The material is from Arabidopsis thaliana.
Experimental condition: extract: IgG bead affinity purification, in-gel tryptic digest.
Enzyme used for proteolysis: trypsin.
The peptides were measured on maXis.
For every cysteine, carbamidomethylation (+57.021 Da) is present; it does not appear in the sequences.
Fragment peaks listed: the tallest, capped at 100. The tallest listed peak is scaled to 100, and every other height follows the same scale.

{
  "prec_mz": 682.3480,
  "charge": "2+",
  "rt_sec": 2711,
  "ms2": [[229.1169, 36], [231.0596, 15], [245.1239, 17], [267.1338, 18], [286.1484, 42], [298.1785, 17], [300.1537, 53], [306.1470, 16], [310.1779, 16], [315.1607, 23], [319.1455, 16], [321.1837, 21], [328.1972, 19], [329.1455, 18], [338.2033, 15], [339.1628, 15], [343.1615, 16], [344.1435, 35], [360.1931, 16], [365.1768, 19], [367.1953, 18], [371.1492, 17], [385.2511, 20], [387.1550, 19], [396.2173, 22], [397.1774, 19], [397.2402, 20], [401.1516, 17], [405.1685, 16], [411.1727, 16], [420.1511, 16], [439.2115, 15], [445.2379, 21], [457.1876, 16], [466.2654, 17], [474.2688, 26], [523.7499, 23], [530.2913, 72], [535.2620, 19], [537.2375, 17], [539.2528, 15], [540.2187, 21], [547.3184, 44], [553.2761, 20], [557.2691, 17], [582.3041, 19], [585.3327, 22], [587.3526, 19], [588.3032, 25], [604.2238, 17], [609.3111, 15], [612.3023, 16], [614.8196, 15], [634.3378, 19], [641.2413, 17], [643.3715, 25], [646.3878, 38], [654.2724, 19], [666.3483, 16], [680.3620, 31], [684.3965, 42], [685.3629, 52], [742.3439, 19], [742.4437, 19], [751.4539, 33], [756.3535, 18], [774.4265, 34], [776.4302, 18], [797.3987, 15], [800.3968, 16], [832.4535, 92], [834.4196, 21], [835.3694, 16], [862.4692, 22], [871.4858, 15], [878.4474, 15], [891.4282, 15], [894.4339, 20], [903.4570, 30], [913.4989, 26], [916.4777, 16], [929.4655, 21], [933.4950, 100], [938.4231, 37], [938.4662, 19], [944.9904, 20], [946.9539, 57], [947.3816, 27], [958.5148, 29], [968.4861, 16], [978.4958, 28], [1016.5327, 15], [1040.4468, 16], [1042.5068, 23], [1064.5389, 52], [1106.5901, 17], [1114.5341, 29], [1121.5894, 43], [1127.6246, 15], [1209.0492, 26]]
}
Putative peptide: DLAMTGEVTLTGR
Confidence: firm, 99%
Runners-up: nothing close
Modified residues: none
Calculated monoisotopic mass: 1362.6813 Da
Share of listed intensity explained: 22%
Backbone bonds with an ion: 6 of 12
Peak identities: {"y9": 933.50, "y8": 832.45, "y5-NH3": 530.29, "b3": 300.15, "y10": 1064.54, "y5": 547.32, "y6": 646.39, "b2": 229.12, "b11-H2O": 1114.53, "y9-NH3": 916.48}